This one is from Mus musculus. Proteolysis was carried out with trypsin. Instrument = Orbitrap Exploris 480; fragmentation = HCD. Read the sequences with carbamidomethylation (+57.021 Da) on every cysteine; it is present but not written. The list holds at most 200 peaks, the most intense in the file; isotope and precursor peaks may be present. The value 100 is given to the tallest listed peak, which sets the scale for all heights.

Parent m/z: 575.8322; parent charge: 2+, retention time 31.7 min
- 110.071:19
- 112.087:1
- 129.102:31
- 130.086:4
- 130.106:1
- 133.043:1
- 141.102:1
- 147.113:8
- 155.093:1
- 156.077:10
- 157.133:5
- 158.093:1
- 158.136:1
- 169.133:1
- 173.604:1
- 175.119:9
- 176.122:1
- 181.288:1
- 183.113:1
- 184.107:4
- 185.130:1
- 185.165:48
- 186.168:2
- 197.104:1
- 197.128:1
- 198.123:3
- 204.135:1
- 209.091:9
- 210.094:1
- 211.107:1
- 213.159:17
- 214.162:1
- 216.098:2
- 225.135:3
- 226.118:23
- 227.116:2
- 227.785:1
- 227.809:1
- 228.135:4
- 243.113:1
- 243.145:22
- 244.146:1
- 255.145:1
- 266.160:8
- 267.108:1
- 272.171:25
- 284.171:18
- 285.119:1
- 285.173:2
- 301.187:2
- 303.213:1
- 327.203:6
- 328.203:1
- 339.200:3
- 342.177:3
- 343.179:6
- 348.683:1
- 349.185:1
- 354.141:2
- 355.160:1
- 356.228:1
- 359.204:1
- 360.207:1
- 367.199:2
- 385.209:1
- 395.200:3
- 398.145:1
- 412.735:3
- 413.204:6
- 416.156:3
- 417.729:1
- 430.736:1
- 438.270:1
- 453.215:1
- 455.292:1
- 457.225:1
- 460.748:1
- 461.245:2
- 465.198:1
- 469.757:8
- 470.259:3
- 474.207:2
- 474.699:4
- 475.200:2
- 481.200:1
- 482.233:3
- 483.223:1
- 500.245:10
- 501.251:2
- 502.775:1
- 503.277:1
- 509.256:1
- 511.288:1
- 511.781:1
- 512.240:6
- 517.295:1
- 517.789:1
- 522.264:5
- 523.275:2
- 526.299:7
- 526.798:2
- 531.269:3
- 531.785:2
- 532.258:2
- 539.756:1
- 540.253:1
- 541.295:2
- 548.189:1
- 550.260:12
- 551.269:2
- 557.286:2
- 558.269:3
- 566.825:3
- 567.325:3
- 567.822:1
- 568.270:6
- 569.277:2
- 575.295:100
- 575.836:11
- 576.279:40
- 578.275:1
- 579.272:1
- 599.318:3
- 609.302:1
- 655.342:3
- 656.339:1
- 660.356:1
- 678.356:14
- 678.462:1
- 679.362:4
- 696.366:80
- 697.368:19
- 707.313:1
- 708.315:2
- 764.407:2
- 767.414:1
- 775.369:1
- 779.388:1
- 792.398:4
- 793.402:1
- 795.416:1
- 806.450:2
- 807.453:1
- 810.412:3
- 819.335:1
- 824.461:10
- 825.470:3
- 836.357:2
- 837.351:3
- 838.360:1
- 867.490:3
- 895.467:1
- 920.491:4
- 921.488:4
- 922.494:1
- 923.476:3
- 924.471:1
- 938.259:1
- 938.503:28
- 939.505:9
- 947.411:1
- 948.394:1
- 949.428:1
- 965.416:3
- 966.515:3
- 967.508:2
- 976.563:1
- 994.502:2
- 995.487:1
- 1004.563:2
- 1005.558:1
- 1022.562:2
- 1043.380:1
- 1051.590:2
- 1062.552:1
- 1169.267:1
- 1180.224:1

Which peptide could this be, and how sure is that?
VINKPVSEHK, 0.99

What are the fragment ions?
110.07 immonium H; 129.10 y1-H2O; 130.09 y1-NH3; 130.11 y1-H2O M+1; 147.11 y1; 169.13 internal PV-CO; 185.17 a2; 186.17 a2 M+1; 197.13 internal PV; 213.16 b2; 214.16 b2 M+1; 228.14 internal IN; 243.15 internal NK; 244.15 internal NK M+1; 266.16 y2-H2O; 267.11 internal EH; 284.17 y2; 285.17 y2 M+1; 327.20 b3; 328.20 b3 M+1; 348.68 y6++; 349.19 y6++ M+1; 354.14 internal SEH; 356.23 internal INK; 395.20 y3-H2O; 412.74 y7++; 413.20 internal PVSE; 438.27 b4-NH3; 455.29 b4; 460.75 y8-H2O++; 461.25 y8-NH3++; 469.76 y8++; 470.26 y8++ M+1; 482.23 y4-H2O; 483.22 y4-NH3; 500.25 y4; 501.25 y4 M+1; 502.78 b9++; 503.28 b9++ M+1; 517.30 y9-H2O++; 517.79 y9-NH3++; 526.30 y9++; 526.80 y9++ M+1; 550.26 internal PVSEH; 566.83 parent-H2O++; 567.33 parent-NH3++; 567.82 parent-NH3++ M+1; 575.84 parent++; 599.32 y5; 678.36 y6-H2O; 679.36 y6-H2O M+1; 696.37 y6; 697.37 y6 M+1; 806.45 y7-H2O; 807.45 y7-H2O M+1; 824.46 y7; 825.47 y7 M+1; 867.49 b8; 920.49 y8-H2O; 921.49 y8-NH3; 922.49 y8-NH3 M+1; 938.50 y8; 939.51 y8 M+1; 1004.56 b9; 1005.56 b9 M+1; 1051.59 y9